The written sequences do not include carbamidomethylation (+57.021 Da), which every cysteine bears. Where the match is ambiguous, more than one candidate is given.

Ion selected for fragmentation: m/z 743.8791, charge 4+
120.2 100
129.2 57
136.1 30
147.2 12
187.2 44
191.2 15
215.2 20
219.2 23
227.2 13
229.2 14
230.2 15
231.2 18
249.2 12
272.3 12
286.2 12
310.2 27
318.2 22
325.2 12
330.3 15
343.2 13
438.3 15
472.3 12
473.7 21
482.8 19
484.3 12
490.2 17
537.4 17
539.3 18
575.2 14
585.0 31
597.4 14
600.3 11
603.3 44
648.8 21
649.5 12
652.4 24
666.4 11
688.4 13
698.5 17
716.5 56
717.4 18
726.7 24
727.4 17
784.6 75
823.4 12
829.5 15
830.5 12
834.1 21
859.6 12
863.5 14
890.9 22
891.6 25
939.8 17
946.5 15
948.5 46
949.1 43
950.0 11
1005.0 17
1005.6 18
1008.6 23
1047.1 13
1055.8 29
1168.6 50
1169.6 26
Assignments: 147.2 is y1 +K | 310.2 is y2 +Y | 438.3 is y3 +Q | 537.4 is y4 +V | 666.4 is y5 +E | 829.5 is y6 +Y | 1168.6 is y9 +PEL | 585.0 is y9++ | 784.6 is y13++ | 834.1 is y14++ +V | 890.9 is y15++ +N | 948.5 is y16++ +D | 1005.0 is y17++ +L | 1055.8 is y18++ +T | 219.2 is b2 +M(+15.99)A | 318.2 is b3 +V | 490.2 is b5 +GD | 603.3 is b6 +L | 716.5 is b7 +L | 863.5 is b8 +F | 129.2 is y1-H2O | 946.5 is b9-H2O | 191.2 is a2 | 688.4 is a7 | 120.2 is immonium F | 136.1 is immonium Y | 717.4 is b7 isotope | 1169.6 is y9 isotope
Putative IDs:
- M(+15.99)AVGDLLFTLDNVDGVKPELYEVQYK	99%
Molecular formula: C135H210N30O43S
Calculated monoisotopic mass: 2971.4889 Da
Matched intensity: 58%
Cleavages seen: 18 of 25
Residues the ladder does not order: M1-A2, G4-D5, D14-K17, P18-L20

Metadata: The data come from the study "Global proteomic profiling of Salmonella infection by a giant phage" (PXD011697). Organism: Salmonella phage SPN3US. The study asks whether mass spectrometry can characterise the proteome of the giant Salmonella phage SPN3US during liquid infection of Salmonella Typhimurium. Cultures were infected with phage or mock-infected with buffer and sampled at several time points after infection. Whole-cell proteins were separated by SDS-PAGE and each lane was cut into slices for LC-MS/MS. Sample conditions: material: cells; medium: M9CA medium with glucose. Digestion protease: trypsin. For these measurements the instrument was Orbitrap Fusion Lumos. Fragments were measured at unit resolution, so match them within 0.5 m/z.